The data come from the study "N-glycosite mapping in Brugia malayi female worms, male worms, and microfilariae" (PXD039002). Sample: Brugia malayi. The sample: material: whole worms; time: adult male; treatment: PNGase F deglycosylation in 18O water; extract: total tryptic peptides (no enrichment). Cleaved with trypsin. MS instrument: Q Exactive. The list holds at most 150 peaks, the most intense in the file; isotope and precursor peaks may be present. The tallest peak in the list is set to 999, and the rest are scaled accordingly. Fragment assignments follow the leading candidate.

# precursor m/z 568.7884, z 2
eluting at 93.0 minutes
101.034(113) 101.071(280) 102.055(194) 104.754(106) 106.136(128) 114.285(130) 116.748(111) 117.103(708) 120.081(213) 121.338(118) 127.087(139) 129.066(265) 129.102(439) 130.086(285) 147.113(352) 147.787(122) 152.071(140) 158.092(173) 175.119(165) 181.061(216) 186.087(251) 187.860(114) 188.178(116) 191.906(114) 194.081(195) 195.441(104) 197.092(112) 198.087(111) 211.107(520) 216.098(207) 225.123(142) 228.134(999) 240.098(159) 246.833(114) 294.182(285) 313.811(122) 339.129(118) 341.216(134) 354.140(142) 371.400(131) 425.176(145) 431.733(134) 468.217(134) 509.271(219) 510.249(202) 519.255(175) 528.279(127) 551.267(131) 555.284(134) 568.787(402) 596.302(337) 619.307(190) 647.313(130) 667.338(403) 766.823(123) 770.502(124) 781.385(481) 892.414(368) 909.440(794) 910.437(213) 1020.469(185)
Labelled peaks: y1+ at 147.113, y2+ at 294.182, y4+ at 509.271, y5+ at 596.302, y6+ at 667.338, y7+ at 781.385, y8+ at 909.440, y9++ at 519.255, b2+ at 228.134, y1-H2O+ at 129.102, y1-NH3+ at 130.086, y8-NH3+ at 892.414, y9-NH3+ at 1020.469, y9-H2O++ at 510.249, b2-NH3+ at 211.107, precursor++ at 568.787, int NA-CO at 158.092, int NA at 186.087, int SQ-H2O at 198.087, int SQ at 216.098, Imm-Q at 101.071, Imm-F at 120.081, y8+ isotope at 910.437
Peptide call: VQQNASSQFK
Posterior probability: 0.99
Could also be: none
Modifications: none
Calculated mass: 1135.5622 Da
Precursor error: +0.1 ppm
Explained intensity: 57%
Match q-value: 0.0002
Protein: Prion-like-, putative (Bma-ketn-1, A0A4E9FQM8)
Species: Brugia malayi
Measured neutral mass: 1135.562 Da